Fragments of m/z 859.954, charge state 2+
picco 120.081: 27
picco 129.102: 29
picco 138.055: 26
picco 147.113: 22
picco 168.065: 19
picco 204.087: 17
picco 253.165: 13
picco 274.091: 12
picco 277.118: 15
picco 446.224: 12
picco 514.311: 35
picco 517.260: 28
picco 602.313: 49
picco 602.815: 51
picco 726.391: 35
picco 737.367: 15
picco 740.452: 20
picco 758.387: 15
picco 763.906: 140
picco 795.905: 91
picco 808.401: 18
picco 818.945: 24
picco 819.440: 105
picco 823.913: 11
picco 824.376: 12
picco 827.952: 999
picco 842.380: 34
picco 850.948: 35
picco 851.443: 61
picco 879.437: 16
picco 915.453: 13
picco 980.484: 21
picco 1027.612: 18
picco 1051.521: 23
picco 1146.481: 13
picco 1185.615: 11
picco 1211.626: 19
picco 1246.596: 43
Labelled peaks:
147.113: y1 +K
517.260: y5
740.452: b6
758.387: b13++
129.102: y1-H2O
915.453: y9-CH4SO
253.165: b2-NH3
1185.615: b10-NH3
827.952: p-CH4SO++
850.948: p-H2O++
851.443: p-NH3++
120.081: imm. F
Candidate sequences:
  LRISNRPAFM[Oxidation]PSEGK 45%
  LRLSNRPAFM[Oxidation]PSEGK 45%
Mass alone cannot separate the I and L versions.
Neutral mass: 1717.893 Da

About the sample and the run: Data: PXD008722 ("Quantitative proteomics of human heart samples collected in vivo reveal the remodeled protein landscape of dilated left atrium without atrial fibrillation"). Organism of origin: Homo sapiens. The sample: material: right atrium biopsy; clinical group: mitral valve regurgitation; fraction: 11. Digestion: trypsin. Fragment spectra were generated by HCD and measured on Q Exactive.